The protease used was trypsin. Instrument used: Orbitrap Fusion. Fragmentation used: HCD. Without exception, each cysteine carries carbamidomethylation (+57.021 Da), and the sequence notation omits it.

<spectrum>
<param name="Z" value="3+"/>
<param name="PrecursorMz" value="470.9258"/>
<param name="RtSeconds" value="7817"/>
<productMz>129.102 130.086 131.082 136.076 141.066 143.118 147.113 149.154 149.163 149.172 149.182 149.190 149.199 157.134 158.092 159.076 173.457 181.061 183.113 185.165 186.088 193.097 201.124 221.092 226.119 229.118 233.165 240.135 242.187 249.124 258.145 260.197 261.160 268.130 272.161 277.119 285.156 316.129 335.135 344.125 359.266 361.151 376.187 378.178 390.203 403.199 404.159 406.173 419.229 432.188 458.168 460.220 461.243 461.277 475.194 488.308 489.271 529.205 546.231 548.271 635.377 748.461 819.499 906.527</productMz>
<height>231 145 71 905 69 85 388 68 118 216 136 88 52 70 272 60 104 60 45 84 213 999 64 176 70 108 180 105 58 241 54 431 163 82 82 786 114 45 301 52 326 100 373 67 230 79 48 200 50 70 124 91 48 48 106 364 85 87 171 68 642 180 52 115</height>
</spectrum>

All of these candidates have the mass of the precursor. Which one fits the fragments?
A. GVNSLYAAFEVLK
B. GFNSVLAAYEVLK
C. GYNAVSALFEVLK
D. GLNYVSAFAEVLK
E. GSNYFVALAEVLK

Option: C; peptide: GYNAVSALFEVLK. Ion matches (b and y): 5 for A, 6 for B, 11 for C, 5 for D and 4 for E.

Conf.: secure, 99%
Identified fragments: y1-H2O 129.10; y1-NH3 130.09; internal-SA-CO 131.08; immonium Y 136.08; internal-SA-H2O 141.07; y1 147.11; internal-NA-CO 158.09; internal-SA 159.08; internal-NA 186.09; a2 193.10; internal-EV-CO 201.12; b2 221.09; internal-EV 229.12; internal-LF-CO 233.17; internal-AVS-H2O 240.14; y2-H2O 242.19; internal-FE-CO 249.12; internal-AVS 258.15; y2 260.20; internal-LF 261.16; internal-SAL 272.16; internal-FE 277.12; internal-NAV 285.16; b3 335.14; y3 359.27; internal-FEV 376.19; a4 378.18; internal-LFE 390.20; b4 406.17; internal-SALF 419.23; internal-ALFE 461.24; y4 488.31; internal-LFEV 489.27; y5 635.38; y6 748.46; y7 819.50; y8 906.53